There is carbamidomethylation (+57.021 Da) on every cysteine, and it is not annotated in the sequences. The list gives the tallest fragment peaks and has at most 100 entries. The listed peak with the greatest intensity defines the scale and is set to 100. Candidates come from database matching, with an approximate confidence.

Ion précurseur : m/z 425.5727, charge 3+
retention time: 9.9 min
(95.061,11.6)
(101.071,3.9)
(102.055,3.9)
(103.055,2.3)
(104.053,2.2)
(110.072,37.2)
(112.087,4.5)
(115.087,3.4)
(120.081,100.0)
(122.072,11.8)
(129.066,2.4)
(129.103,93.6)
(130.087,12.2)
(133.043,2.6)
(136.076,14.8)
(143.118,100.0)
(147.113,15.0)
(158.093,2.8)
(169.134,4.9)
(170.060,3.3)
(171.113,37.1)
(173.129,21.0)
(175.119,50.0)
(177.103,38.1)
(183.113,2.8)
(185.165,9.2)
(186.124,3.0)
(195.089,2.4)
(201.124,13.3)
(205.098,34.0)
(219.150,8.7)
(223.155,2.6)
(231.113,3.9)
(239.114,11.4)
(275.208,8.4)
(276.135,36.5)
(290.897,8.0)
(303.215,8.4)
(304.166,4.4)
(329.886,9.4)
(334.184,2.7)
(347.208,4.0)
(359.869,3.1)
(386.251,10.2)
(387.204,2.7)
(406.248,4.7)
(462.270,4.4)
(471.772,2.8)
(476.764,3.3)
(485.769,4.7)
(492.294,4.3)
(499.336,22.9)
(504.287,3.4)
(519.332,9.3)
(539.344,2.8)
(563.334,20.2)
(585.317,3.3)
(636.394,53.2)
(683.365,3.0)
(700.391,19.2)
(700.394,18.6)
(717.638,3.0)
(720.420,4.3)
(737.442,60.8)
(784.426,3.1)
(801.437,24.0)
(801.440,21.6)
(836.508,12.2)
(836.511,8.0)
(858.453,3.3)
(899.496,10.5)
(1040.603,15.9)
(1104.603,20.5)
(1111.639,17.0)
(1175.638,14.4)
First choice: VAGFVTHLM(ox)KR
Confidence: 99%
Not ruled out: none in contention
Molecular formula: C57H95N17O14S
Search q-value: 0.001
Source protein: 40S ribosomal protein S17, putative (PF3D7_1242700, Q8I502)
Organism: Plasmodium falciparum
Neutral mass: 1273.696 Da
Fragment annotation:
104.053 → imm. M
110.072 → imm. H
112.087 → imm. R-NH3
120.081 → imm. F
143.118 → a2
158.093 → y1-NH3
171.113 → b2
175.119 → y1
276.135 → int(AGF)
303.215 → y2
304.166 → int(GFV)
386.251 → y3-CH4SO
499.336 → y4-CH4SO
563.334 → y4
636.394 → y5-CH4SO
683.365 → y5-NH3
700.391 → y5
737.442 → y6-CH4SO
801.440 → y6
836.511 → y7-CH4SO
1040.603 → y9-CH4SO
1104.603 → y9
1111.639 → y10-CH4SO
1175.638 → y10

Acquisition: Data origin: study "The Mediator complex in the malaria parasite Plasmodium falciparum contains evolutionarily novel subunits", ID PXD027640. Source organism: Plasmodium falciparum 3D7. Sample conditions: strain: 3D7; genotype: PfMed31 HA-tagged; treatment: bait: PfMed31-HA. Protease for the digest: trypsin. Instrument for these spectra: Q Exactive.